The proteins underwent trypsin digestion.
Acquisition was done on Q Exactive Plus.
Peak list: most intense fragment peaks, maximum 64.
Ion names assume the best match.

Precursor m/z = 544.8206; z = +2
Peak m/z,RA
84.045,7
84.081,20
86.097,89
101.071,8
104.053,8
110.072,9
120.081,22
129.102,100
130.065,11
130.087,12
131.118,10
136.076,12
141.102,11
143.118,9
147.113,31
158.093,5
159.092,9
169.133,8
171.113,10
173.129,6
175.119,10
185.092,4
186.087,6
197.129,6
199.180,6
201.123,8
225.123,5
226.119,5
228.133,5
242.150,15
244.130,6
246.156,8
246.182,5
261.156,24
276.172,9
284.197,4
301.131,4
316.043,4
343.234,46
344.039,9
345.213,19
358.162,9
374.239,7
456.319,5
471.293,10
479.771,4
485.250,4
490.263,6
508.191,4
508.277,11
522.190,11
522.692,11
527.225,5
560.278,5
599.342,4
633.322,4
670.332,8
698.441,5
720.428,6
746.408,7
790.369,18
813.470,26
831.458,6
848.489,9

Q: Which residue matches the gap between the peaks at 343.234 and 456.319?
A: A residue mass of 113.084, that of leucine or isoleucine (L/I), matches the observed gap of 113.085.

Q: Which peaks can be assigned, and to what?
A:
147.113	y1
246.182	y2
343.234	y3
456.319	y4
698.441	y6
813.470	y7
471.293	y8^2
276.172	b2
633.322	b5
746.408	b6
129.102	y1-H2O
130.087	y1-NH3
358.162	int DEI
84.045	imm. E-H2O
84.081	imm. K-NH3
86.097	imm. L/I
120.081	imm. F

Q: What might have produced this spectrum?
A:
#1 FKDEIIPVK (very high)

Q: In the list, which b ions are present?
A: b2, b5 and b6.

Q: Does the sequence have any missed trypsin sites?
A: 1, located after K2.